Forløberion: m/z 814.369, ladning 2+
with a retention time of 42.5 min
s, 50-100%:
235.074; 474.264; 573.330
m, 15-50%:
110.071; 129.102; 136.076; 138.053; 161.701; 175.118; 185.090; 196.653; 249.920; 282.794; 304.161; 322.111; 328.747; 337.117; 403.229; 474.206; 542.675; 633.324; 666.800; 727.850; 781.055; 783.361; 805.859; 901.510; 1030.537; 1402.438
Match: M[Oxidation]SSEM[Oxidation]ETNIVAVER, probability 99%
Modified residues: oxidation on M1 and oxidation on M5 | Molecular formula: C64H110N18O27S2 | Monoisotopic mass: 1626.7229 Da | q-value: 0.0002 | From protein: Multidrug resistance-associated protein 1 (ABCC1, P33527) | Residues: 1250-1263 | Species: Homo sapiens | Order not shown by the fragments: M1-S2, E4-M5, T7-I9
Fragment assignments: y1 (175.118) | y2 (304.161) | y3 (403.229) | y4 (474.264) | y5 (573.330) | y8 (901.510) | y9 (1030.537) | b2 (235.074) | b3 (322.111) | p-NH3^2+ (805.859)

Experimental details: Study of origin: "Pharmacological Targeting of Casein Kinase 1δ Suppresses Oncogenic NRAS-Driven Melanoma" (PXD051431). The origin of the sample is Homo sapiens. The study asks how oncogenic NRAS Q61 mutants are stabilised in melanoma and identifies CK1δ and the deubiquitinase USP46 as regulators. Tandem affinity purification coupled to mass spectrometry was used to find interactors of FLAG-S-tagged NRAS Q61R and USP46, compared with an empty vector control, in melanoma cells. Conditions of this sample: material: cells; treatment: bait: FLAG-S-USP46; extract: tandem affinity purification (anti-FLAG then S-protein). The sample was digested using trypsin. Instrument and fragmentation method: Q Exactive, HCD.